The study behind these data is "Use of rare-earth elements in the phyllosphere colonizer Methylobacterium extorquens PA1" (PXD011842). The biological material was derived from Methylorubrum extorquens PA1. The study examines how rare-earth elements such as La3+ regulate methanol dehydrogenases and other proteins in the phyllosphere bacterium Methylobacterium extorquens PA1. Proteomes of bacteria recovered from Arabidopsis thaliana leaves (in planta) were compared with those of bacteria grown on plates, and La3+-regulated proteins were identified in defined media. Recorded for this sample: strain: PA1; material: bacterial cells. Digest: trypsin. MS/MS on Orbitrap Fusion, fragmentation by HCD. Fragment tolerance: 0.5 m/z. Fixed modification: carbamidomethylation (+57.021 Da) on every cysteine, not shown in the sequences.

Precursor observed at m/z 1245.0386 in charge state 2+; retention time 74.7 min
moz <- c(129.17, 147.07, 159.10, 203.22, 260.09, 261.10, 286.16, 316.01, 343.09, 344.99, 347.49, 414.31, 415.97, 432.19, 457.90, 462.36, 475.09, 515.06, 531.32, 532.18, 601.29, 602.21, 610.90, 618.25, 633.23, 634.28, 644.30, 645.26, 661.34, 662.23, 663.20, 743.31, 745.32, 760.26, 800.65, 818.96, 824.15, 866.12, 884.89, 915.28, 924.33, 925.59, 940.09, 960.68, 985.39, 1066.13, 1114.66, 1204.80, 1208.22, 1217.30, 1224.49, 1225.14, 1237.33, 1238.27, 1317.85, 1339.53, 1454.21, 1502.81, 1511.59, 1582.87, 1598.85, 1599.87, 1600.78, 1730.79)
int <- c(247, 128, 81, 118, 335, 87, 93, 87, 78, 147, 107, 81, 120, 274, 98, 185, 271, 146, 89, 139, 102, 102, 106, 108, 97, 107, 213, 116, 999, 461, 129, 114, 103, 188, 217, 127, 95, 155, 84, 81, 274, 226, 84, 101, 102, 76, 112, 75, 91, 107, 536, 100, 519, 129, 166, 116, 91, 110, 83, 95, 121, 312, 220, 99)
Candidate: (carb)-SDDNWVMPGKNYDSNNFSDLK
How sure: 30%
Other candidates: none of these - 70%
Ions assigned: y1 = 147.07; y2 = 260.09; y4 = 462.36; y8 = 924.33; y14 = 1598.85; b4 = 475.09; b5 = 661.34; b6 = 760.26; y1-18 = 129.17; b3-18 = 343.09; b4-17 = 457.90; b6-17 = 743.31; a5 = 633.23; b5-17 or b11^2 = 644.30; imm(W) = 159.10; b5 M+1 = 662.23